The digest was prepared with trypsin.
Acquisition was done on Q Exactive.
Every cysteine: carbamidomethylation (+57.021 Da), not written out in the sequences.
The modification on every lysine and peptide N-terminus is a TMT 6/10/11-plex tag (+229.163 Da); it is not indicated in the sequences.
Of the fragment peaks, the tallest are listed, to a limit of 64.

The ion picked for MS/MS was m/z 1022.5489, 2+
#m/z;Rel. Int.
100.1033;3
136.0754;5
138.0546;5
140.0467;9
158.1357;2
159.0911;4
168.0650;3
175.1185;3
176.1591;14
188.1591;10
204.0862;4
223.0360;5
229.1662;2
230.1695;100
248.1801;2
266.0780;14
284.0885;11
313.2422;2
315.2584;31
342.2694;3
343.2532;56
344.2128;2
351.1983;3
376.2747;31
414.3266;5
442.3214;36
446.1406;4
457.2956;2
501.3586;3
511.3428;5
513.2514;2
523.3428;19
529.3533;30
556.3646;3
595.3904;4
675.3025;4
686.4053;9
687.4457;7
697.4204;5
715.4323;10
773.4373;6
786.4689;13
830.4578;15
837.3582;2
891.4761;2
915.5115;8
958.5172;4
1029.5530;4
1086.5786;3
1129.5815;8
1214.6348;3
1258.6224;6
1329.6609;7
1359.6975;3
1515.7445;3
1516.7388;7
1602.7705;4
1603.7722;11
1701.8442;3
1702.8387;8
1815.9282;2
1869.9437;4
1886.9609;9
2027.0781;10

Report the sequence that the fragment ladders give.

Since the precursor at m/z 1022.5489 has charge 2+, its neutral mass is 2043.083 Da.

y ladder as read from the C-terminus, with water plus a proton (19.018) as the base:
y1 376.2747: +357.2569 = K(+229.16)
y2 523.3428: +147.0681 = F
y3 686.4053: +163.0625 = Y
y4 773.4373: +87.0320 = S
y5 830.4578: +57.0205 = G
y6 958.5172: +128.0594 = Q
y8 1129.5815: +171.0643 = possibly G + N (order not shown)
y9 1258.6224: +129.0409 = E
y10 1329.6609: +71.0385 = A
y11 1515.7445: +186.0836 = W
y12 1602.7705: +87.0260 = S
y13 1701.8442: +99.0737 = V
From the final y ion to the full peptide (MH+): 342.25 = L/I with the terminal +229.16

b fragments, read from the N-terminus, starting with one proton (1.007):
b1 343.2532: +342.2459 = L/I with the terminal +229.16
b2 442.3214: +99.0682 = V
b3 529.3533: +87.0319 = S
b4 715.4323: +186.0790 = W
b5 786.4689: +71.0366 = A
b6 915.5115: +129.0426 = E
b7 1029.5530: +114.0415 = N
b8 1086.5786: +57.0256 = G
b9 1214.6348: +128.0562 = Q

Peptide: IVSWAENGQGSYFK | calculated mass: 2043.083 Da. The mass differences alone cannot distinguish L from I.

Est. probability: 99%
Labelled peaks: 136.0754 imm. Y, 159.0911 imm. W, 230.1695 tag ion, 315.2584 a(1), 343.2532 b(1), 376.2747 y(1), 414.3266 a(2), 442.3214 b(2), 501.3586 a(3), 511.3428 b(3)-H2O, 523.3428 y(2), 529.3533 b(3), 686.4053 y(3), 697.4204 b(4)-H2O, 715.4323 b(4), 773.4373 y(4), 786.4689 b(5), 830.4578 y(5), 915.5115 b(6), 958.5172 y(6), 1029.5530 b(7), 1086.5786 b(8), 1129.5815 y(8), 1214.6348 b(9), 1258.6224 y(9), 1329.6609 y(10), 1515.7445 y(11), 1602.7705 y(12), 1701.8442 y(13)